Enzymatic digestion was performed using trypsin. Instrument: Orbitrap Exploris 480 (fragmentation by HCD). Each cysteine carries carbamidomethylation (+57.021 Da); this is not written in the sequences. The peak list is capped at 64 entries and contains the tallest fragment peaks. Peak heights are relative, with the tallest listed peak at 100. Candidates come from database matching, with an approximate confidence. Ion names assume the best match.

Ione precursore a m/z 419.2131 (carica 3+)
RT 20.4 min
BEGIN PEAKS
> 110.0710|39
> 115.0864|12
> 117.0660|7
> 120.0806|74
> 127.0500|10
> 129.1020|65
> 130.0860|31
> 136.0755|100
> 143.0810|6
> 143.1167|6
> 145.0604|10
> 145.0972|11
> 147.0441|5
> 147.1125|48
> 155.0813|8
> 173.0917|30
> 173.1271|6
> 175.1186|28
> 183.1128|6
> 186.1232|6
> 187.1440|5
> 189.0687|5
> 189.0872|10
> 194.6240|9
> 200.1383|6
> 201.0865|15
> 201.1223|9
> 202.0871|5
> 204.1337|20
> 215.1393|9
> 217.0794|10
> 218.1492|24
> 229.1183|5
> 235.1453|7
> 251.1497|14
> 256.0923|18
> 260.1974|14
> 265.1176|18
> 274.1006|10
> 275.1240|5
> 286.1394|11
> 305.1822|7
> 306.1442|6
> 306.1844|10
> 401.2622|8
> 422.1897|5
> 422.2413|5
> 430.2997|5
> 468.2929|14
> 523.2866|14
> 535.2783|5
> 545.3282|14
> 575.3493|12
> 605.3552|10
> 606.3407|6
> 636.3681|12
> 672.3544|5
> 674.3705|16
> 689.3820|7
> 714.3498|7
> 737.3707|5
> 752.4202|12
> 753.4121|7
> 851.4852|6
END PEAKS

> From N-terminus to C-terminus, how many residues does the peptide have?
11 amino acid residues.

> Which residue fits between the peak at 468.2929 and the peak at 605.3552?
The separation is 137.0623, consistent with histidine (H) at residue mass 137.0589.

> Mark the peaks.
120.0806 = imm. F, 129.1020 = y1-H2O, 147.1125 = y1, 110.0710 = imm. H, 130.0860 = y1-NH3, 218.1492 = y2, 256.0923 = int. GSE-H2O, 468.2929 = y4, 752.4202 = y6, 605.3552 = y5, 274.1006 = int. GSE, 201.1223 = y2-NH3, 200.1383 = y2-H2O, 851.4852 = y7, 422.1897 = int. FHH, 189.0687 = b2, 535.2783 = int. FHHL

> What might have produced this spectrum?
MGSEVFHHLAK (prob. 99%)

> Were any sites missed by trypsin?
The peptide contains none.

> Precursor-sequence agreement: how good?
Theoretical m/z 419.2133; mass error -0.4 ppm.

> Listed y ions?
y1, y2, y4, y5, y6 and y7.